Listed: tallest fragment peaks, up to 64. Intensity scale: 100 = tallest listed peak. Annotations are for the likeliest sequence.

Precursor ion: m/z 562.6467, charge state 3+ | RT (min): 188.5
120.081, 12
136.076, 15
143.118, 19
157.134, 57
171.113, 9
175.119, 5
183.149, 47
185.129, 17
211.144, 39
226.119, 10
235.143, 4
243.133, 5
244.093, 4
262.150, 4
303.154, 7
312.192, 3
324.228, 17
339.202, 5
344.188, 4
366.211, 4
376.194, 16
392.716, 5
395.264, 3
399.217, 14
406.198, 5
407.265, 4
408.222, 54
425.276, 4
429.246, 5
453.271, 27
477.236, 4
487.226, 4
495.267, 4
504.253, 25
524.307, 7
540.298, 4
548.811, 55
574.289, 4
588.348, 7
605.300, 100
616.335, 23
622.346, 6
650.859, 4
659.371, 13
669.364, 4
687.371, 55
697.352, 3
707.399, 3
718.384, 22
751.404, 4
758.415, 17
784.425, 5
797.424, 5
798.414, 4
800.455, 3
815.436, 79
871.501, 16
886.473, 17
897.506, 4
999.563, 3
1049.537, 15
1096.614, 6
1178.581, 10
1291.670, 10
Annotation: 175.119 -> y1, 262.150 -> y2, 376.194 -> y3, 504.253 -> y4, 605.300 -> y5, 303.154 -> y5(2+), 718.384 -> y6, 815.436 -> y7, 408.222 -> y7(2+), 886.473 -> y8, 1049.537 -> y9, 1178.581 -> y10, 1291.670 -> y11, 751.404 -> y13(2+), 185.129 -> b2, 395.264 -> b4, 800.455 -> b7, 487.226 -> y4-NH3, 797.424 -> y7-H2O, 798.414 -> y7-NH3, 399.217 -> y7-H2O(2+), 157.134 -> a2, 183.149 -> IP-CO internal, 211.144 -> IP internal, 243.133 -> LE internal, 312.192 -> PIT internal, 324.228 -> IPL internal, 406.198 -> LEY internal, 453.271 -> PLLE internal, 477.236 -> LEYA internal, 616.335 -> PLLEY internal, 687.371 -> PLLEYA internal, 136.076 -> Imm-Y
Candidates, best first:
1) AIPLLEYAPITQNSR [99%]
Modified residues: none | Calculated monoisotopic mass: 1684.9148 Da | Precursor error: +2.0 ppm | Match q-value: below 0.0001 | Stretches of unproven order: A1-I2, P3-L4

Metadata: Proteins were proteolysed with trypsin. Instrument used: Q Exactive. Fragmentation used: HCD.